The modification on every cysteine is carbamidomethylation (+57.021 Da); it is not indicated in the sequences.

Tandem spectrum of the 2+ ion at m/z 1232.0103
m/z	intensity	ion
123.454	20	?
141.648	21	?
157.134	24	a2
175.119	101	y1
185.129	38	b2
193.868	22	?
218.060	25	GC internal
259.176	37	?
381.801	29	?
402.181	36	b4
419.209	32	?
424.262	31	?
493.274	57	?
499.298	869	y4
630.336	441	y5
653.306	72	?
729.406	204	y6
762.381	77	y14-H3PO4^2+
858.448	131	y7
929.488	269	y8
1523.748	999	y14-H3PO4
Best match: ALGCCS[Phospho]LPAES[Phospho]LDAEVMPQVR (0.90)
Modified residues: phosphorylation on S6 and phosphorylation on S11 | Calculated mass: 2462.0082 Da | Error: -0.9 ppm | Protein: Paraneoplastic antigen-like protein 5 (PNMA5, Q96PV4) | Organism: Homo sapiens | Observed mass: 2462.006 Da

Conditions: Biological source: Homo sapiens. Recorded for this sample: material: cancer cell line. The protein sample was treated with trypsin for digestion. The instrument in this experiment was Q Exactive Plus.